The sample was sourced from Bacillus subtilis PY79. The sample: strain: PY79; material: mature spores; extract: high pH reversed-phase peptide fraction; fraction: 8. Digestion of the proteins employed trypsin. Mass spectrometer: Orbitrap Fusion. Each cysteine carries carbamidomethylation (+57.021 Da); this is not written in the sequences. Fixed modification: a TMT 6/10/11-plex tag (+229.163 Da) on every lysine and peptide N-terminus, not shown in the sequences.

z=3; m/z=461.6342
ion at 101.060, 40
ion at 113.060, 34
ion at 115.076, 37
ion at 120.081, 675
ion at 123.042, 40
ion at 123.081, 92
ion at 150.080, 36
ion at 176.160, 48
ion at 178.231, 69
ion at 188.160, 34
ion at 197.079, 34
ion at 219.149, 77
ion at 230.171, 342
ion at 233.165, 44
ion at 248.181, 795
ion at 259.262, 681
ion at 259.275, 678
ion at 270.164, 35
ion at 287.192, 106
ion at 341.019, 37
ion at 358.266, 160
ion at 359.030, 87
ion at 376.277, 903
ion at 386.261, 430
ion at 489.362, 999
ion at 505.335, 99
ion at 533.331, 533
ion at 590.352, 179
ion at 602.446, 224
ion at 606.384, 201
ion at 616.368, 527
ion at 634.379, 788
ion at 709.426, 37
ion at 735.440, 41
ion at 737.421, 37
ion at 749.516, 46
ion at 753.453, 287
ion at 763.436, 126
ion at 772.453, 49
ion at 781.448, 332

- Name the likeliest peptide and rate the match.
  GVFTFIIK 0.90

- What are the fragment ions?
  489.362 is y2, 376.277 is y1, 634.379 is b4, 120.081 is immonium F, 533.331 is b3, 616.368 is b4-H2O, 386.261 is b2, 230.171 is tag ion, 781.448 is b5, 753.453 is a5, 602.446 is y3, 606.384 is a4, 358.266 is a2, 763.436 is b5-H2O, 287.192 is b1, 505.335 is a3, 749.516 is y4